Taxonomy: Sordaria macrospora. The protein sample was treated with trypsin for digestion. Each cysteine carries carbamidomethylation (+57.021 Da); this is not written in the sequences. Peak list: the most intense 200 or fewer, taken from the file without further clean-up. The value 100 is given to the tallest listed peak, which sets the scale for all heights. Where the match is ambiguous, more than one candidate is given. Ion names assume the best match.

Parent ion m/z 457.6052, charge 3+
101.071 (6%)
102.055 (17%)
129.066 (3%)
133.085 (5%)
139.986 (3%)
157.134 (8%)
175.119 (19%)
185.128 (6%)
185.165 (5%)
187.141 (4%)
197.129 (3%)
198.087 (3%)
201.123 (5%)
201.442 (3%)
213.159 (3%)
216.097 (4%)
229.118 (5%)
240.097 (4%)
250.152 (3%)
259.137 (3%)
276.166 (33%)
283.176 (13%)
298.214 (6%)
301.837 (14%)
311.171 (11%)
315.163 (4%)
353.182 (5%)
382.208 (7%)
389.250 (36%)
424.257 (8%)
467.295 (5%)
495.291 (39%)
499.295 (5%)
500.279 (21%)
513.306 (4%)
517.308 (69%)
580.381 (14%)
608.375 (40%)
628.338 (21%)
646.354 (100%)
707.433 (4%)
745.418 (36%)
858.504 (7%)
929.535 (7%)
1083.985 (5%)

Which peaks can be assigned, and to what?
175.119 is y1 | 276.166 is y2 | 389.250 is y3 | 517.308 is y4 | 646.354 is y5 | 745.418 is y6 | 858.504 is y7 | 929.535 is y8 | 216.097 is b3 | 513.306 is b6 | 259.137 is y2-17 | 499.295 is y4-18 | 500.279 is y4-17 | 250.152 is y4-18^2 | 628.338 is y5-18 | 315.163 is y5-17^2 | 198.087 is b3-18 | 311.171 is b4-18 | 424.257 is b5-18 | 495.291 is b6-18 | 608.375 is b7-18 | 157.134 is int. LA-28 | 185.128 is int. LA | 185.165 is int. LV-28 | 201.123 is int. VE-28 | 213.159 is int. LV | 229.118 is int. VE | 298.214 is int. LLA | 101.071 is imm Q | 102.055 is imm E

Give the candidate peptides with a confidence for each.
GGTLLALVEQLTR
Conf.: confident

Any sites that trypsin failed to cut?
No.